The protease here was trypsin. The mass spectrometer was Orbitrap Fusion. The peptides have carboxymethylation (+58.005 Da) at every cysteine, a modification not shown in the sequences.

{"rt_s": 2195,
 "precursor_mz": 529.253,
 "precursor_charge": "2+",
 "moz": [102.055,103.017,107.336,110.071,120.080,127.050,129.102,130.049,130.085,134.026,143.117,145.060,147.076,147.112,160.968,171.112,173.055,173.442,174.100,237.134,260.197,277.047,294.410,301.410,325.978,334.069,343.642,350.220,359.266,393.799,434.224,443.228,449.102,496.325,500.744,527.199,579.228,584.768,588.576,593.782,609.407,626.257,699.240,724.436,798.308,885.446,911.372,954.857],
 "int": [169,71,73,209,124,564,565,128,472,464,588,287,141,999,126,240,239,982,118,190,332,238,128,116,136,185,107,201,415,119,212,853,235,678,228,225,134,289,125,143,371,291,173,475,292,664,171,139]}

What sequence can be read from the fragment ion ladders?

Charge 2+ and m/z 529.253 put the neutral mass of the precursor at 1056.491 Da.

Start at 19.018 (water plus a proton) and follow the y series from the C-terminus:
y1 147.112: +128.094 = K
y2 260.197: +113.085 = L/I
y3 359.266: +99.069 = V
y4 496.325: +137.059 = H
y5 609.407: +113.082 = L/I
y6 724.436: +115.029 = D
y7 885.446: +161.010 = C(+58.01)
Between the last y ion and the whole peptide (MH+): 172.05 = a gap that fits D + G (order open)

Reading the b ions from the N-terminus, with a proton (1.007) as the start:
b2 173.055: +172.048 = a gap that fits D + G (order open)
b3 334.069: +161.014 = C(+58.01)
b4 449.102: +115.033 = D
b6 699.240: +250.138 = a gap that fits H + L/I (order open)
b7 798.308: +99.068 = V
From the last b ion to the whole peptide (MH+ - H2O): 241.18 = a gap that fits K + L/I (order open)

That gives [gap 172.048]CDLHVLK; these steps do not settle the rest. Leu and Ile weigh the same, so both are written L.

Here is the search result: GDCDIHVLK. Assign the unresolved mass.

172.048 Da is GD, whose residues add up to 172.048.
Calculated mass 1056.491 Da; observed 1056.491 Da.

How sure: near certain
Assigned peaks:
imm(H)	110.07
y1-H2O	129.10
y1-NH3	130.09
a2	145.06
y1	147.11
b2	173.06
int HV	237.13
y2	260.20
int DC	277.05
b3	334.07
int IHV	350.22
y3	359.27
y7-H2O++	434.22
y7++	443.23
b4	449.10
y4	496.33
y8++	500.74
y5	609.41
b6	699.24
y6	724.44
b7	798.31
y7	885.45